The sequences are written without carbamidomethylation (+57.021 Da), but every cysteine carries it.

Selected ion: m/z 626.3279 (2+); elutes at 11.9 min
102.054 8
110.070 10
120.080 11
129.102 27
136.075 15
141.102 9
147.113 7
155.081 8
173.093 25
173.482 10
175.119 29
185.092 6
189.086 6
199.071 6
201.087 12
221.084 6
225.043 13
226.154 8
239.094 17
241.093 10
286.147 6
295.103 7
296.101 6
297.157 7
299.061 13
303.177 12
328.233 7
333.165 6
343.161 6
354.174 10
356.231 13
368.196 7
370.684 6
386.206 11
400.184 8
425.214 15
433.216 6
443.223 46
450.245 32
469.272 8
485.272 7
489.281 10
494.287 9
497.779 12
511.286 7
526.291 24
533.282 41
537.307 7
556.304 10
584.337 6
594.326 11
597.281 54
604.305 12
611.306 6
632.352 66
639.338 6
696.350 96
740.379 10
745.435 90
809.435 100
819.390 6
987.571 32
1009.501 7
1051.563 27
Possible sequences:
1. AEK[GG]LVM[Oxidation]FQR (prob. 0.99)
Modified residues: a diglycine remnant of ubiquitin on K3 and oxidation on M6
Calculated mass: 1250.6441 Da
Order not shown by the fragments: A1-E2
Assigned peaks:
102.054 8 E immonium
110.070 10 n/a
120.080 11 F immonium
129.102 27 n/a
136.075 15 n/a
141.102 9 n/a
147.113 7 n/a
155.081 8 n/a
173.093 25 a2
173.482 10 n/a
175.119 29 y1
185.092 6 n/a
189.086 6 n/a
199.071 6 n/a
201.087 12 b2
221.084 6 n/a
225.043 13 n/a
226.154 8 n/a
239.094 17 n/a
241.093 10 n/a
286.147 6 y2-NH3
295.103 7 n/a
296.101 6 n/a
297.157 7 n/a
299.061 13 n/a
303.177 12 y2
328.233 7 int K[GG]L-CO
333.165 6 n/a
343.161 6 n/a
354.174 10 n/a
356.231 13 int K[GG]L
368.196 7 n/a
370.684 6 n/a
386.206 11 n/a
400.184 8 n/a
425.214 15 b3-H2O
433.216 6 y3-NH3
443.223 46 b3
450.245 32 y3
469.272 8 n/a
485.272 7 int EK[GG]L
489.281 10 n/a
494.287 9 y7-CH4SO^2
497.779 12 n/a
511.286 7 n/a
526.291 24 y7^2
533.282 41 y4-CH4SO
537.307 7 n/a
556.304 10 b4
584.337 6 int EK[GG]LV
594.326 11 parent-CH4SO^2
597.281 54 y4
604.305 12 n/a
611.306 6 n/a
632.352 66 y5-CH4SO
639.338 6 n/a
696.350 96 y5
740.379 10 n/a
745.435 90 y6-CH4SO
809.435 100 y6
819.390 6 n/a
987.571 32 y7-CH4SO
1009.501 7 n/a
1051.563 27 y7

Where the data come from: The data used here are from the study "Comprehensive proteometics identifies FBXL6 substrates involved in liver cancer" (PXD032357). The specimen is from Mus musculus. The protein sample was treated with trypsin for digestion. How were the spectra acquired? On Orbitrap Fusion, using HCD.